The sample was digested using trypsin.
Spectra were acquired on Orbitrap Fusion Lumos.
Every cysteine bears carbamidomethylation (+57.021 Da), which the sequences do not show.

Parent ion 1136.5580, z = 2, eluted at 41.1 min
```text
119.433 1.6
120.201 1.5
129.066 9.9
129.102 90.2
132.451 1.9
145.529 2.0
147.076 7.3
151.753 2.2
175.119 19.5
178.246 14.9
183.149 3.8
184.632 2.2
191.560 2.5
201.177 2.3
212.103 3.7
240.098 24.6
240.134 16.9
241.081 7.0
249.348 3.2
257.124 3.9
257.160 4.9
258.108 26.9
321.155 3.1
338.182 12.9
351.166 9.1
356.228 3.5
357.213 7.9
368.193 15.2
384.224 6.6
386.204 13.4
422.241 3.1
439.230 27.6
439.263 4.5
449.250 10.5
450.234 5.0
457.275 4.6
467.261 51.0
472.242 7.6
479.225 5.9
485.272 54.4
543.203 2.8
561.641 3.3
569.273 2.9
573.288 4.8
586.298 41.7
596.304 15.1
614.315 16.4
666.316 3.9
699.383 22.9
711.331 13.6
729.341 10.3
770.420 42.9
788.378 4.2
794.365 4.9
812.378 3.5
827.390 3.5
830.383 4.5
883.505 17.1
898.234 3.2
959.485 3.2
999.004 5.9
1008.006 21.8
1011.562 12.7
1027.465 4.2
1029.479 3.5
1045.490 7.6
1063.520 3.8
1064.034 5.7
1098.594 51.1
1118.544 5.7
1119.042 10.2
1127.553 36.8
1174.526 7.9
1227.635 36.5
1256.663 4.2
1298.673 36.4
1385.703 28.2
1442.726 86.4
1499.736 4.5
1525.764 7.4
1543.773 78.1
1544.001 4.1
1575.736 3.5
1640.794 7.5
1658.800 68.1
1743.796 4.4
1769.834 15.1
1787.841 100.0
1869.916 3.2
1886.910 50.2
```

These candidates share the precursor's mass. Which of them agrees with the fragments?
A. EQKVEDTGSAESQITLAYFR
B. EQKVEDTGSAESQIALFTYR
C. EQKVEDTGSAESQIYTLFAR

Option B: EQKVEDTGSAESQIALFTYR. b and y ions matched: 22 for A, 25 for B and 22 for C.

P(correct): 0.99
Ions assigned:
m/z 175.119: y1
m/z 240.098: b2-H2O
m/z 241.081: b2-NH3
m/z 257.160: int(QK)
m/z 258.108: b2
m/z 321.155: y2-NH3
m/z 338.182: y2
m/z 356.228: int(QKV)
m/z 357.213: int(KVE)
m/z 368.193: b3-H2O
m/z 386.204: b3
m/z 439.230: y3
m/z 457.275: a4
m/z 467.261: b4-H2O
m/z 472.242: int(KVED)
m/z 485.272: b4
m/z 569.273: y4-NH3
m/z 586.298: y4
m/z 596.304: b5-H2O
m/z 614.315: b5
m/z 699.383: y5
m/z 711.331: b6-H2O
m/z 729.341: b6
m/z 770.420: y6
m/z 812.378: b7-H2O
m/z 830.383: b7
m/z 883.505: y7
m/z 999.004: y18-H2O++
m/z 1008.006: y18++
m/z 1011.562: y8
m/z 1027.465: b10-H2O
m/z 1063.520: y19-NH3++
m/z 1098.594: y9
m/z 1127.553: precursor-H2O++
m/z 1174.526: b11
m/z 1227.635: y10
m/z 1298.673: y11
m/z 1385.703: y12
m/z 1442.726: y13
m/z 1525.764: y14-H2O
m/z 1543.773: y14
m/z 1640.794: y15-H2O
m/z 1658.800: y15
m/z 1769.834: y16-H2O
m/z 1787.841: y16
m/z 1886.910: y17